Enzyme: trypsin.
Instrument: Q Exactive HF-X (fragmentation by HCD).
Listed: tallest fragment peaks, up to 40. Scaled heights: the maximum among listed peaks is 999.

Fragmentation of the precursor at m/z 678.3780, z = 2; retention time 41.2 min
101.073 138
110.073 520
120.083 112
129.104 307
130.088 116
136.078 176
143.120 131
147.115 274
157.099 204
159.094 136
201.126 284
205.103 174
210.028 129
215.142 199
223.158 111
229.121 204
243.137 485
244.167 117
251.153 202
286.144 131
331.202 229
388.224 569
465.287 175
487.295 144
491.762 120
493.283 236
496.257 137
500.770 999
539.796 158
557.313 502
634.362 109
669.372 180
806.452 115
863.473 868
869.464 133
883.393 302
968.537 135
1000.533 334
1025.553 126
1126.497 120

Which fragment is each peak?
110.073 [Imm-H], 120.083 [Imm-F], 129.104 [y1-H2O], 130.088 [y1-NH3], 147.115 [y1], 157.099 [internal VG], 215.142 [a2], 223.158 [internal LH-CO], 243.137 [b2], 251.153 [internal LH], 331.202 [y3], 388.224 [y4], 465.287 [a4], 487.295 [y5], 491.762 [y10-H2O^2], 493.283 [b4], 500.770 [y10^2], 557.313 [y11^2], 634.362 [y6], 669.372 [prec-H2O^2], 806.452 [y8], 863.473 [y9], 869.464 [b8], 968.537 [b9], 1000.533 [y10], 1025.553 [b10]

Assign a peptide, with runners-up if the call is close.
LELHGTAFVGPSK
Assignment confidence: 0.99
Alternatives: none in contention

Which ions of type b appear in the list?
b2, b4, b8, b9 and b10.

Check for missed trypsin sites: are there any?
Zero.

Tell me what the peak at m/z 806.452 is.
The ion at m/z 806.452 is y8, corresponding to the last 8 residues (TAFVGPSK), charge 1+.

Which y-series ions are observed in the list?
y1, y3, y4, y5, y6, y8, y9, y10 and y11.